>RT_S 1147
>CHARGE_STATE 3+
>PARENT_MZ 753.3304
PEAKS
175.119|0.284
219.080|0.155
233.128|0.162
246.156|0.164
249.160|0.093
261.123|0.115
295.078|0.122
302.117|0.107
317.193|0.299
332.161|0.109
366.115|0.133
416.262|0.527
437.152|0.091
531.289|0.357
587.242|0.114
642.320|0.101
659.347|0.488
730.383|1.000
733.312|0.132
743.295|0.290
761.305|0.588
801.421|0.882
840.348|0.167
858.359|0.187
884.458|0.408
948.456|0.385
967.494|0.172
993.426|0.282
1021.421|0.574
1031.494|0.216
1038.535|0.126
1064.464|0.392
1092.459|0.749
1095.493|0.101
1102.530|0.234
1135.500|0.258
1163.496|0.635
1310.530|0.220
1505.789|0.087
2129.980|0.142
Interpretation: ADRDESSPYAAM[Oxidation]M[Oxidation]AAQDVAAR (99%)
Chemical formula: C90H144N28O36S2
Monoisotopic mass: 2256.9739 Da
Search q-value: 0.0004
Protein: 40S ribosomal protein S11 (PF3D7_0516200, A0A5K1K925)
Protein's organism: Plasmodium falciparum
Neutral mass: 2256.969 Da
Fragment ions: 175.119 y1+, 219.080 internal AM[Oxidation], 233.128 internal PY-CO, 246.156 y2+, 261.123 internal PY, 295.078 internal M[Oxidation]M[Oxidation], 317.193 y3+, 332.161 internal PYA, 366.115 internal AM[Oxidation]M[Oxidation], 416.262 y4+, 437.152 internal AAM[Oxidation]M[Oxidation], 531.289 y5+, 587.242 b5+, 642.320 y6-NH3+, 659.347 y6+, 730.383 y7+, 733.312 a7+, 743.295 b7-H2O+, 761.305 b7+, 801.421 y8+, 840.348 b8-H2O+, 858.359 b8+, 884.458 y9-CH4SO+, 948.456 y9+, 993.426 a9+, 1021.421 b9+, 1031.494 y10-CH4SO+, 1064.464 a10+, 1092.459 b10+, 1095.493 y10+, 1102.530 y11-CH4SO+, 1135.500 a11+, 1163.496 b11+, 1310.530 b12+

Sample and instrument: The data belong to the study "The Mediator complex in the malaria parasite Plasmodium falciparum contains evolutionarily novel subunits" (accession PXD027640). This one is from Plasmodium falciparum 3D7. Sample details: strain: 3D7; genotype: PfMed31 HA-tagged; treatment: bait: PfMed31-HA. The protease here was trypsin. Which instrument? Q Exactive.